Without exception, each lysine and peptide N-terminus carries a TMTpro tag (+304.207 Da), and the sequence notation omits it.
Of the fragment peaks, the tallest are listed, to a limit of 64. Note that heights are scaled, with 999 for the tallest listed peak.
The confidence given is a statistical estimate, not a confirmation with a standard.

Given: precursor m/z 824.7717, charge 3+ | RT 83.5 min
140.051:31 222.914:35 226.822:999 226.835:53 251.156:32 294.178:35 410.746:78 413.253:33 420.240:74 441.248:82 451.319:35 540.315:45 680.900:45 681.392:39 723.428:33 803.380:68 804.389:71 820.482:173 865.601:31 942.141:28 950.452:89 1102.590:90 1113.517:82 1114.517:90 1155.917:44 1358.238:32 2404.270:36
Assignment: N[Deamidated]GGGPDFYPPVFVPGTNK
Match confidence: 90%
Formula: C103[13C]14H172N22[15N]4O32; Calculated mass: 2471.2982 Da; Explained intensity: 36%; Bonds covered: 7 of 17; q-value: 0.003
Assignments:
y5+	820.482
b8+ iso1	1114.517
b7+	950.452
b8+	1113.517
internal PPVF	441.248
y5++	410.746
b1+	420.240
b6+	803.380
internal PPVFV	540.315
y1+	451.319
internal PPV	294.178
y4+	723.428

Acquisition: Enzyme used for proteolysis: trypsin. Mass spectrometer used: Orbitrap Fusion Lumos.